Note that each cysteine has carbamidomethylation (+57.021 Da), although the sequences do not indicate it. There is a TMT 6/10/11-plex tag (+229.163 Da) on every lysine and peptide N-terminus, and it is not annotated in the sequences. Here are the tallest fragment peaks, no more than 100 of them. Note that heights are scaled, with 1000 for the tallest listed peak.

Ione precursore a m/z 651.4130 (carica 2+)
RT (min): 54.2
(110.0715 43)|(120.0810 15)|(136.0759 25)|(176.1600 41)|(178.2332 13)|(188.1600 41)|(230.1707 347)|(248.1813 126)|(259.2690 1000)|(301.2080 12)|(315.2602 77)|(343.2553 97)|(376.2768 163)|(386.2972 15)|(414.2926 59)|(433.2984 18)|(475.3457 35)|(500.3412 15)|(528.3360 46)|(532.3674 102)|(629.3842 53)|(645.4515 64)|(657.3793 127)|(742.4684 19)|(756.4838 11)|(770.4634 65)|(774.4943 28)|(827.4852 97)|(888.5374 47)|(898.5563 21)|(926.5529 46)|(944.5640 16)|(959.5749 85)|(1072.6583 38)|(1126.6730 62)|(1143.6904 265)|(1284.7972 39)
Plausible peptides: {"LANELGVK": "very strong"}
Mods: only the fixed ones
Elemental formula: C53[13C]8H106N12[15N]2O16
Error: -0.4 ppm
Observed mass: 1300.811 Da
Order taken from the database: none
Peak labels: [(376.2768, "y1"), (475.3457, "y2"), (532.3674, "y3"), (645.4515, "y4"), (774.4943, "y5"), (888.5374, "y6"), (959.5749, "y7"), (343.2553, "b1"), (414.2926, "b2"), (528.3360, "b3"), (657.3793, "b4"), (770.4634, "b5"), (827.4852, "b6"), (926.5529, "b7"), (756.4838, "y5-H2O"), (315.2602, "a1"), (386.2972, "a2"), (500.3412, "a3"), (629.3842, "a4"), (742.4684, "a5"), (898.5563, "a7"), (230.1707, "cleaved tag")]

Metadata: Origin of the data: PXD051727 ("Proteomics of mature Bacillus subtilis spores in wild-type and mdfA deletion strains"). The sample was taken from Bacillus subtilis PY79. Enzyme used for proteolysis: trypsin. The experiment used Orbitrap Fusion as its mass spectrometer.